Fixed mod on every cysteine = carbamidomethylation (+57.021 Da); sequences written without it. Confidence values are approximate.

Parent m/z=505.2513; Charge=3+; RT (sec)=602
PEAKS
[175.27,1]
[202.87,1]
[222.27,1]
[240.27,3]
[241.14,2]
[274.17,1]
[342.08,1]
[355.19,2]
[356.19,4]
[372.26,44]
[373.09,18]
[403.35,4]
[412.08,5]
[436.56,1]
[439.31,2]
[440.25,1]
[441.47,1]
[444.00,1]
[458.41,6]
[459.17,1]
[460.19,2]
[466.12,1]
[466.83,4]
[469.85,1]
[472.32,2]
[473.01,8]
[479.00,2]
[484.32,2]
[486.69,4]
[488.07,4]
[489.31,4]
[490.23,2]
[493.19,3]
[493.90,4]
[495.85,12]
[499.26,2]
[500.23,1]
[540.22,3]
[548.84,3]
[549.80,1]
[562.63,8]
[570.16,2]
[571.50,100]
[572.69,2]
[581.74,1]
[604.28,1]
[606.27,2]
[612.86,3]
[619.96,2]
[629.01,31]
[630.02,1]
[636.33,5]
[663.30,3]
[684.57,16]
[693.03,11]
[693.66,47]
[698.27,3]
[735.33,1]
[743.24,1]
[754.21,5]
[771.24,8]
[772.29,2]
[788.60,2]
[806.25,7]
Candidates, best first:
* KEDPEGDLGRQNR (99%)
Modifications: none
Theoretical neutral mass: 1512.7281 Da
Share of listed intensity explained: 61%
Source protein: LytR family transcriptional attenuator (C8U37_102142, A0A2T5IQE7)
Stretches of unproven order: P4-E5, G6-D7, L8-R13
Identified fragments:
b_3-H2O: 355.19
b_3-NH3: 356.19
y_6++: 372.26
y_8++: 458.41
y_10++: 571.50
y_11++: 629.01
y_12-H2O++: 684.57
y_12++: 693.66
b_7: 771.24
b_7 isotope: 772.29

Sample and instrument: The sample analysed here came from Trichococcus patagoniensis. The sample: strain: DSM 18806T; material: cells; treatment: growth at 0 °C; extract: French press lysate, in-gel tryptic digest; fraction: gel slice c. Cleaved with trypsin. The spectra come from LTQ Orbitrap, and fragmentation was by CID. Fragments were measured at unit resolution, so match them within 0.5 m/z.